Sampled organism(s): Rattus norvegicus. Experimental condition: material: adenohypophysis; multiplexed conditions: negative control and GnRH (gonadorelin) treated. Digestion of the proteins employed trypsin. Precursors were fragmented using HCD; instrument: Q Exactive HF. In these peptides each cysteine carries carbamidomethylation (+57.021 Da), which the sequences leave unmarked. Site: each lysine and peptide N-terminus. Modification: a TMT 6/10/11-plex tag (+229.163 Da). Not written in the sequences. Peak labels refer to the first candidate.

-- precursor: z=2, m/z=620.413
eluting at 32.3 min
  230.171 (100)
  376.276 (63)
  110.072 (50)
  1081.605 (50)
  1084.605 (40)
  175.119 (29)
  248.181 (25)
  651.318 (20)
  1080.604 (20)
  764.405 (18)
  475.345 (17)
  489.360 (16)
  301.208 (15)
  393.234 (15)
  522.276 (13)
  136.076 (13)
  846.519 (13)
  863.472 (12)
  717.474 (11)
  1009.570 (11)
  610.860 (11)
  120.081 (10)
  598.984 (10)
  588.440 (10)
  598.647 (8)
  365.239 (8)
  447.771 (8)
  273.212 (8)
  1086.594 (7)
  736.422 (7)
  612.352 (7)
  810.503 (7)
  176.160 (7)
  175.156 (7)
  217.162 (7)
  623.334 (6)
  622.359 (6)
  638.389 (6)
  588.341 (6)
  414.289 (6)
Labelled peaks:
  230.171 intact tag
  376.276 y1
  110.072 H immonium
  489.360 y2
  301.208 b1
  273.212 a1
  638.389 b4
  414.289 b2
Candidate: ALSHILK
Posterior probability: 0.98
Modifications: only the fixed ones
Molecular formula: C52[13C]8H104N12[15N]2O13
Observed mass: 1238.811 Da
Residues whose order the peaks leave open: S3-H4